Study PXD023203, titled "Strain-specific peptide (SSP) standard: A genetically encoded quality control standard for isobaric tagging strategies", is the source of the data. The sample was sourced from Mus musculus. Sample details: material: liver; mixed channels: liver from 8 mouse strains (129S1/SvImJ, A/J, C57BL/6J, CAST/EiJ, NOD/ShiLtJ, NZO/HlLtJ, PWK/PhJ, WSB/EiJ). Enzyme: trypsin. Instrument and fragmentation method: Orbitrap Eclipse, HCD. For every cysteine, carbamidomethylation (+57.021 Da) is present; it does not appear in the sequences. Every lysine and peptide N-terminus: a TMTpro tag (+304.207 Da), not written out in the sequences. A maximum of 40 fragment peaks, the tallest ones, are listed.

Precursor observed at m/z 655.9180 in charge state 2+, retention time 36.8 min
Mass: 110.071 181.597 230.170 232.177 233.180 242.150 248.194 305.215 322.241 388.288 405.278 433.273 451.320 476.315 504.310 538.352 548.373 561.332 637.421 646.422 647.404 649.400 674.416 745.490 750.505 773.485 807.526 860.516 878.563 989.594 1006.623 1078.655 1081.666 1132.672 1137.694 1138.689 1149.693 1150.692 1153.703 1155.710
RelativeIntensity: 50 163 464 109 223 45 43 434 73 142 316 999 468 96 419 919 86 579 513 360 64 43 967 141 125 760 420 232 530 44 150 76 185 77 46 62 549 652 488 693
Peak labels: 451.32 is y1 +K; 538.35 is y2 +S; 637.42 is y3 +V; 750.51 is y4 +L; 807.53 is y5 +G; 878.56 is y6 +A; 433.27 is b1 +Q; 504.31 is b2 +A; 561.33 is b3 +G; 674.42 is b4 +L; 773.49 is b5 +V; 860.52 is b6 +S; 405.28 is a1; 476.32 is a2; 646.42 is a4; 745.49 is a5; 647.40 is parent-NH3++; 242.15 is AGL internal; 305.22 is whole tag
Top candidate: QAGLVSK
Confidence: very strong
Modified residues: only the fixed ones
Chemical formula: C46[13C]14H105N11[15N]4O16
Theoretical neutral mass: 1309.8215 Da
Matched intensity: 65%
Cleavages seen: 6 of 6
Protein's organism: Mus musculus
Observed mass: 1309.821 Da
Order not shown by the fragments: none